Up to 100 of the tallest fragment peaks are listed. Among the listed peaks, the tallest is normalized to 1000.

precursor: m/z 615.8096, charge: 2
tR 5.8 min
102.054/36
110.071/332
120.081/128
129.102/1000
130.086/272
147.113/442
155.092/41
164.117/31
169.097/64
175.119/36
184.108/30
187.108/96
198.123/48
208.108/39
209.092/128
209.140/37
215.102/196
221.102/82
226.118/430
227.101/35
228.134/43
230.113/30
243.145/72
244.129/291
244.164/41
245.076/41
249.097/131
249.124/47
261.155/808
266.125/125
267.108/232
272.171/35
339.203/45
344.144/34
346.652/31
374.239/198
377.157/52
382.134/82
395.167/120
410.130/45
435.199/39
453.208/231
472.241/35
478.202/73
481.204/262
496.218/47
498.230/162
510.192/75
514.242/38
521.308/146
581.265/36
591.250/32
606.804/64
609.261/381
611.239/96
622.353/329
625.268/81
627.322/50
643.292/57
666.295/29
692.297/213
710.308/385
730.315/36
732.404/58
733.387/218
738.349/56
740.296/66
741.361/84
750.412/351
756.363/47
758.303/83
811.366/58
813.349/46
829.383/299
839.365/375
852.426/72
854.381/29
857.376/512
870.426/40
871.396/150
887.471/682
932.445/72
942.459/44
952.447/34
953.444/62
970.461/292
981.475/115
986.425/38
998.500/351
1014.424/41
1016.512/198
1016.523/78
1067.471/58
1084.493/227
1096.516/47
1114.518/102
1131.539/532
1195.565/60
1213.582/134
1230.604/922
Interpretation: VDEHQTFLNK (confident)
Mods: none
Chemical formula: C54H83N15O18
Error: +0.5 ppm
Explained intensity: 79%
Cleavages seen: 9 of 9
Fragment matches: 102.054 (immonium E), 110.071 (immonium H), 120.081 (immonium F), 129.102 (y1-18), 130.086 (y1-17), 147.113 (y1), 187.108 (a2), 215.102 (b2), 228.134 (internal LN), 230.113 (internal QT), 243.145 (y2-18), 244.129 (y2-17), 245.076 (internal DE), 249.097 (internal EH-18), 249.124 (internal TF), 261.155 (y2), 266.125 (internal HQ), 267.108 (internal EH), 344.144 (b3), 346.652 (b6-18^2+), 374.239 (y3), 377.157 (internal EHQ-18), 382.134 (internal DEH), 395.167 (internal EHQ), 453.208 (a4), 481.204 (b4), 510.192 (internal DEHQ), 514.242 (internal HQTF), 521.308 (y4), 581.265 (a5), 591.250 (b5-18), 606.804 (precursor-18^2+), 609.261 (b5), 622.353 (y5), 692.297 (b6-18), 710.308 (b6), 732.404 (y6-18), 733.387 (y6-17), 750.412 (y6), 829.383 (a7), 839.365 (b7-18), 857.376 (b7), 887.471 (y7), 942.459 (a8), 952.447 (b8-18), 970.461 (b8), 998.500 (y8-18), 1016.512 (y8), 1067.471 (b9-17), 1084.493 (b9), 1114.518 (y9-17), 1131.539 (y9), 1230.604 (precursor)

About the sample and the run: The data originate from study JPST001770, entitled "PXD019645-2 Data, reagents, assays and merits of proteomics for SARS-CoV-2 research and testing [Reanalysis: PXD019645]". The enzyme used for digestion was trypsin. Which instrument? Orbitrap Fusion Lumos.